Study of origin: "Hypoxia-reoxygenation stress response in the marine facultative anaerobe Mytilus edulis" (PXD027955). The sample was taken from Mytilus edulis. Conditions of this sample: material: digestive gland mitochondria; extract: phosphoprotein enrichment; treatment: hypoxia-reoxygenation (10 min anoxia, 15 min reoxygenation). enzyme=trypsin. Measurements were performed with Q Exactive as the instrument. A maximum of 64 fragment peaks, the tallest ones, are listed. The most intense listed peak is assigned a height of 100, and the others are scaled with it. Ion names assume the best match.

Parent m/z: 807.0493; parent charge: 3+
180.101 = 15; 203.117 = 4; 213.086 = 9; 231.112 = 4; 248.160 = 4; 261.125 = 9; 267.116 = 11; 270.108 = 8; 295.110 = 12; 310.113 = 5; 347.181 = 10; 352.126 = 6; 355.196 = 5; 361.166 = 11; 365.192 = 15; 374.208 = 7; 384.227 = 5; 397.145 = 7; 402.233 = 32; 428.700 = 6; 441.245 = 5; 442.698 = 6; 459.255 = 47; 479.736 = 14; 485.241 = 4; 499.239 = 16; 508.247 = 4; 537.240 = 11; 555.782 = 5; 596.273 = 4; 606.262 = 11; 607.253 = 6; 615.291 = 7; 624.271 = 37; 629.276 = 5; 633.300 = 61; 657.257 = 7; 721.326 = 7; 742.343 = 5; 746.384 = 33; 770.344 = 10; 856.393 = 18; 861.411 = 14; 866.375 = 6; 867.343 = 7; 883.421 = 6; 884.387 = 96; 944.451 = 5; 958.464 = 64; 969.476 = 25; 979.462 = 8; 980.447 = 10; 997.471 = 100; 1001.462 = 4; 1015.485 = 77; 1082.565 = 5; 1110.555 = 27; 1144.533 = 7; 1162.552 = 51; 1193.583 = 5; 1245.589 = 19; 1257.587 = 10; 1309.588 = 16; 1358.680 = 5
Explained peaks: {"213.086": "int(PD)", "248.160": "y2", "261.125": "int(IM(+15.99))", "267.116": "int(M(+15.99)F-CO)", "270.108": "int(GPD)", "295.110": "int(M(+15.99)F)", "310.113": "int(HGD)", "347.181": "b3-H2O", "361.166": "b7++", "365.192": "b3", "374.208": "int(PYL)", "384.227": "y4-H2O", "397.145": "int(HGDS)", "402.233": "y4", "441.245": "y5-H2O", "442.698": "b8++", "459.255": "y5", "479.736": "y9++", "499.239": "b9++", "508.247": "y10++", "537.240": "b5", "555.782": "b10++", "596.273": "a6", "606.262": "b6-H2O", "615.291": "y6-H2O", "624.271": "b6", "633.300": "y6", "721.326": "b7", "746.384": "y7", "856.393": "a8", "861.411": "y8", "866.375": "b8-H2O", "884.387": "b8", "958.464": "y9", "969.476": "a9", "979.462": "b9-H2O", "980.447": "b9-NH3", "997.471": "b9", "1015.485": "y10", "1082.565": "a10", "1110.555": "b10", "1144.533": "y11-H2O", "1162.552": "y11", "1245.589": "y12-CH4SO", "1257.587": "b11", "1309.588": "y12", "1358.680": "y13-CH4SO"}
Interpretation: NLHGDSPYLIM(+15.99)FGPDIC(+71.04)GPGTK
Est. probability: 90%
Competing matches: none in contention
Elemental formula: C107H163N27O33S2
Theoretical neutral mass: 2418.1348 Da
Precursor error: -3.6 ppm
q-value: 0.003
Stretches of unproven order: N1-H3, G4-D5, P19-G20, T21-K22